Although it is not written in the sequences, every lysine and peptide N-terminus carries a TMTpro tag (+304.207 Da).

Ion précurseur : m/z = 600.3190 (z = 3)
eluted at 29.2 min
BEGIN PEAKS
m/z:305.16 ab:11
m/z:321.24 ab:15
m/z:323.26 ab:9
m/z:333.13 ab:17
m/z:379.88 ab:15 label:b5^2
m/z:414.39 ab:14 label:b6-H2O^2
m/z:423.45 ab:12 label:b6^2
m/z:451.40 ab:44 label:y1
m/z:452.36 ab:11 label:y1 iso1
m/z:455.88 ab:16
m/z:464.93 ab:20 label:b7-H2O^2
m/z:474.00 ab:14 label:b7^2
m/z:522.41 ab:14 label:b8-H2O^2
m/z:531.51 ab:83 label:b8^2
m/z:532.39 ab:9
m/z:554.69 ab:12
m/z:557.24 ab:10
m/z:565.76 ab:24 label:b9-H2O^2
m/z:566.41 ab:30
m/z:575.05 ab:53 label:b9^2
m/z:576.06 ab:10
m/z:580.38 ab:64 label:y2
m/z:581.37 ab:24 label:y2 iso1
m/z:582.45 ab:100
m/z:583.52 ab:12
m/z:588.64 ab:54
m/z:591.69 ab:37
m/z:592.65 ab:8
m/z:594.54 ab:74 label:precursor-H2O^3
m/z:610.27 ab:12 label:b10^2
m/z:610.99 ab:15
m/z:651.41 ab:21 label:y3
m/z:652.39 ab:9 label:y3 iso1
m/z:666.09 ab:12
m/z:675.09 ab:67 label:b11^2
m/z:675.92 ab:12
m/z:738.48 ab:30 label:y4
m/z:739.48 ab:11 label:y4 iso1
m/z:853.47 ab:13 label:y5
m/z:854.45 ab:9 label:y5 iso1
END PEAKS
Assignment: SHTAGSTDSAEK - near certain, 99%
Modifications: only the fixed ones; Calculated mass: 1797.9354 Da; Matched intensity: 62%; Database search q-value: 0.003; Precursor neutral mass: 1797.935 Da; Order taken from the database: S1-G5

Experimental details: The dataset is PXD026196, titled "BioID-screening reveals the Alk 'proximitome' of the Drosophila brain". This one is from Drosophila melanogaster. The sample: material: larval brain; extract: streptavidin pull-down of biotinylated proteins. The proteins were cleaved with trypsin. Fragment spectra were generated by CID and measured on Orbitrap Fusion Lumos. Fragment tolerance: 0.5 m/z.